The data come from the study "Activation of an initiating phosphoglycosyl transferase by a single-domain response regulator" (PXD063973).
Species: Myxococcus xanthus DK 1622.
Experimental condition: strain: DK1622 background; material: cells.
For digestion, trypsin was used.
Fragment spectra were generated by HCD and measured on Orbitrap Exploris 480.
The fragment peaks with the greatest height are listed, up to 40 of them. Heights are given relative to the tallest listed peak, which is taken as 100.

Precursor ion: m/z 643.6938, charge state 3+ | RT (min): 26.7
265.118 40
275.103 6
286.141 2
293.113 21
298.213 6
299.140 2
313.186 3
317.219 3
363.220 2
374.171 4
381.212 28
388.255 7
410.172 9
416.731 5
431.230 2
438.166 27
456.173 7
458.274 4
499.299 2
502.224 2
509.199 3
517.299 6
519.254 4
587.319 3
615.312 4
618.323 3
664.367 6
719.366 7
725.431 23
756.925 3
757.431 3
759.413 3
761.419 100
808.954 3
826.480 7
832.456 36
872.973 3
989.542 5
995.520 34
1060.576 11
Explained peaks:
m/z 519.254: y4
m/z 618.323: y5 +V
m/z 719.366: y6 +T
m/z 832.456: y7 +L
m/z 416.731: y7++
m/z 1060.576: y9 +DI
m/z 759.413: y13++
m/z 808.954: y14++ +V
m/z 872.973: y15++ +Q
m/z 313.186: b3 +AIQ
m/z 374.171: y3-NH3
m/z 502.224: y4-NH3
m/z 761.419: b14-NH3++
Rank 1: AIQVTVEKDILTVQSER
Certainty: secure
Mods: none
Molecular formula: C83H145N23O29
Mass error: +0.9 ppm
Intensity explained: 41%
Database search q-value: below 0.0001
Source protein: Heat shock protein, HSP20 family (MXAN_1092, Q1DDC1)
Protein positions: 65-81
Species: Myxococcus xanthus
Neutral mass: 1928.060 Da
Likely also present: EYYAPFEAGLK/2 at m/z 644.31, with b2 293.113, y3 317.219, y4 388.255, y5 517.299, y6 664.367, y9 995.520